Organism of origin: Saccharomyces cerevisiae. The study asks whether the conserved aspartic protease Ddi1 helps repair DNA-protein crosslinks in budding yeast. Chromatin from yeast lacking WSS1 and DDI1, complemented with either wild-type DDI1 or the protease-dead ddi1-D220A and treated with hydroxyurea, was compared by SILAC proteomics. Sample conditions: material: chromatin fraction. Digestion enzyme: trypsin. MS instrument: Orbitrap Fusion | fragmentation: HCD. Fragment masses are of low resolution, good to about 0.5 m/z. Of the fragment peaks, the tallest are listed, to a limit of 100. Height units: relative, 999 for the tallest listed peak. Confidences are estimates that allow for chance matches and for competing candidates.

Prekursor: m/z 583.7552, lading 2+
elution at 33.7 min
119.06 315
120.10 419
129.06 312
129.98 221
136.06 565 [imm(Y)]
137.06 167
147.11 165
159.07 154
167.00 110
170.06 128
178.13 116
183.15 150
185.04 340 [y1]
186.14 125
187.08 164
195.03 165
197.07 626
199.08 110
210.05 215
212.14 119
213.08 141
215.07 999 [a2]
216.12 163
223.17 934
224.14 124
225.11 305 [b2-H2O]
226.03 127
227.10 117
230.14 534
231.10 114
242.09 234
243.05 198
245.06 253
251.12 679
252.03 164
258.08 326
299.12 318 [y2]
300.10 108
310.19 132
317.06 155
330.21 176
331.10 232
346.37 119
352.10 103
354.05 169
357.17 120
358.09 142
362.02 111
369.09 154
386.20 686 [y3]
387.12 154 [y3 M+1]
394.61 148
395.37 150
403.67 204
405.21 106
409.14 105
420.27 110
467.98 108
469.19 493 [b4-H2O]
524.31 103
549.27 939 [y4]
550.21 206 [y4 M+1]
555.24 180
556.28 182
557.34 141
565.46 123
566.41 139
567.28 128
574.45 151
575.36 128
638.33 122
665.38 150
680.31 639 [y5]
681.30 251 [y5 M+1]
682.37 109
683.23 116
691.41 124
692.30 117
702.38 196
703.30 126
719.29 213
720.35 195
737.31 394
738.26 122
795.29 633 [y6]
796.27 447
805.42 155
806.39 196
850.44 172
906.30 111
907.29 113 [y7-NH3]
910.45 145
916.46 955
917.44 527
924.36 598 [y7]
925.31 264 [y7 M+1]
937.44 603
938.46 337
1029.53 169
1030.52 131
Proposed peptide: ELEDMYSNR[Label:13C(6)15N(4)]
Posterior probability: 99%
Chemical formula: C41[13C]6H73N9[15N]4O19S
Theoretical neutral mass: 1165.4949 Da
Error: +0.8 ppm
Intensity explained: 30%
Bond coverage: 7 of 8
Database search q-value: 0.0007
From protein: Tricalbin-1 (TCB1, Q12466)
Position in protein: 840-848
Species: Saccharomyces cerevisiae
Observed mass: 1165.496 Da
Stretches of unproven order: E1-L2